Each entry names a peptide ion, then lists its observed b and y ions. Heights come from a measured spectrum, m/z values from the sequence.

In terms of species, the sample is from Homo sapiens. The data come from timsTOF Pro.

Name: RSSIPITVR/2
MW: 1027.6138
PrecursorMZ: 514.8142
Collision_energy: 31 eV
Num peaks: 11
375.235 47 y3
444.257 89 b4
488.319 85 y4
541.309 100 b5
585.372 59 y5
654.393 49 b6
698.456 52 y6
755.441 51 b7
785.488 33 y7
854.509 11 b8
872.520 56 y8

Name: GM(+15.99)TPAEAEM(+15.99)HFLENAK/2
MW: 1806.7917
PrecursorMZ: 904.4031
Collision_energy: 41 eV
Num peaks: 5
403.165 65 b4
950.359 88 b9
1134.525 67 y9
1205.562 20 y10
1502.694 100 y13

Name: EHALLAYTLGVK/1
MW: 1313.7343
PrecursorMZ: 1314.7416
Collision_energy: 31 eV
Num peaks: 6
451.230 100 b4
517.334 81 y5
680.398 85 y6
751.435 53 y7
899.462 62 b8
1168.636 27 b11